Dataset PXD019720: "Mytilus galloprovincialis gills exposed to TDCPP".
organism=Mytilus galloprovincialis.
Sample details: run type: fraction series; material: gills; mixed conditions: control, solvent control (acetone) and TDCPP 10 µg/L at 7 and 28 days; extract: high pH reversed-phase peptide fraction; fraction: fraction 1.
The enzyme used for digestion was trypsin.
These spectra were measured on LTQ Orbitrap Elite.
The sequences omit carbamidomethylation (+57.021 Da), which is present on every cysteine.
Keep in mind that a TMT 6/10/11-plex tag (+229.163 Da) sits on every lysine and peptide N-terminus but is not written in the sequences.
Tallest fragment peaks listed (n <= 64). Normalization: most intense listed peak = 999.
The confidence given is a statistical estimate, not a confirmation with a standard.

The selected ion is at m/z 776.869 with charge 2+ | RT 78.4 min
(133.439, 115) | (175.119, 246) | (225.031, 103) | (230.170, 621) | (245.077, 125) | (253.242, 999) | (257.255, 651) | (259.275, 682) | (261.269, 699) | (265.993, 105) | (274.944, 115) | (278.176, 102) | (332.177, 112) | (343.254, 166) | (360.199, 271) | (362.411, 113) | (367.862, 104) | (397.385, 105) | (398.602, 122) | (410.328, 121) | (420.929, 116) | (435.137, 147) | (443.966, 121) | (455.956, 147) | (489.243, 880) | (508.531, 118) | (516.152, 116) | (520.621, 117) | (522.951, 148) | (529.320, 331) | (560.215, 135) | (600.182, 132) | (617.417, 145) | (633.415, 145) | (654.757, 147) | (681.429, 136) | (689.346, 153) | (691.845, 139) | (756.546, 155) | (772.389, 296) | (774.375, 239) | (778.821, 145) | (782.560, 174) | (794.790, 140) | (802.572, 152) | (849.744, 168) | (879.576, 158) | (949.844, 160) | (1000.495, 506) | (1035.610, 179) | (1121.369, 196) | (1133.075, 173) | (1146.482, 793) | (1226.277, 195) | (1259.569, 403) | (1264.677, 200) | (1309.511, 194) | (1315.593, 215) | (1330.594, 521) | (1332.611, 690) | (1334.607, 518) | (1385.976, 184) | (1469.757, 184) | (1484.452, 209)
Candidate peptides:
1. IGECM[Oxidation]LDEGQR: 90%
Modified residues: oxidation on M5
Elemental formula: C59[13C]4H106N17[15N]O23S2
Intensity explained: 26%
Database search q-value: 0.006
Organism: Mytilus galloprovincialis
Measured neutral mass: 1551.723 Da
Stretches of unproven order: G2-E3, M5-D7, G9-Q10
What each peak is: 175.119: y1; 230.170: intact tag; 343.254: b1; 360.199: y3; 489.243: y4; 529.320: b3; 689.346: b4; 772.389: b5-CH4SO; 1000.495: b7-CH4SO; 1146.482: y10-CH4SO